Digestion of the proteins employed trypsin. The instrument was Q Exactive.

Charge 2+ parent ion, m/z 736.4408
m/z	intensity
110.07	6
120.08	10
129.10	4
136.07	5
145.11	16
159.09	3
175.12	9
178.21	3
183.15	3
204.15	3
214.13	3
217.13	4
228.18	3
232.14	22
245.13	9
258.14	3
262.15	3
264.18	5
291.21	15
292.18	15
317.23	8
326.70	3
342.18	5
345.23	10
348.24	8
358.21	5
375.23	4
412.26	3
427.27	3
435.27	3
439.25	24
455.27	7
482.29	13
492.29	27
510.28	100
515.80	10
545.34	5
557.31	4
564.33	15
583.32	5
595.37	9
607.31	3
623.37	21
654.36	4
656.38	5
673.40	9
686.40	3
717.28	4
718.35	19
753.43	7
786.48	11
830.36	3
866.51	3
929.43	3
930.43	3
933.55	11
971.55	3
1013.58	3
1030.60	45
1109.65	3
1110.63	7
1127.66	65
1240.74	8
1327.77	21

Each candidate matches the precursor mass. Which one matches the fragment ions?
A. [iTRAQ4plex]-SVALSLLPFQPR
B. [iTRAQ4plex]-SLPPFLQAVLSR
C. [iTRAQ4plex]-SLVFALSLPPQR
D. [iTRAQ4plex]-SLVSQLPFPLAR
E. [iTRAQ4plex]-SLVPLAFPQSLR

Best fit: B
Totals of matched b and y ions: 3 for A, 15 for B, 6 for C, 6 for D and 7 for E.

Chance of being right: 0.99
Identified fragments: Imm-F = 120.08, intact tag = 145.11, y1 = 175.12, a1 = 204.15, int. PF-CO = 217.13, b1 = 232.14, int. PF = 245.13, y2 = 262.15, a2 = 317.23, int. PPF = 342.18, b2 = 345.23, y3-NH3 = 358.21, y3 = 375.23, int. LQAV = 412.26, int. LPPF = 455.27, y9 2+ = 515.80, y5 = 545.34, int. PFLQA = 557.31, y10 2+ = 564.33, int. PPFLQ = 583.32, int. PPFLQA = 654.36, y6-NH3 = 656.38, y6 = 673.40, b5 = 686.40, y7 = 786.48, y8 = 933.55, y9-NH3 = 1013.58, y9 = 1030.60, y10-H2O = 1109.65, y10-NH3 = 1110.63, y10 = 1127.66, y11 = 1240.74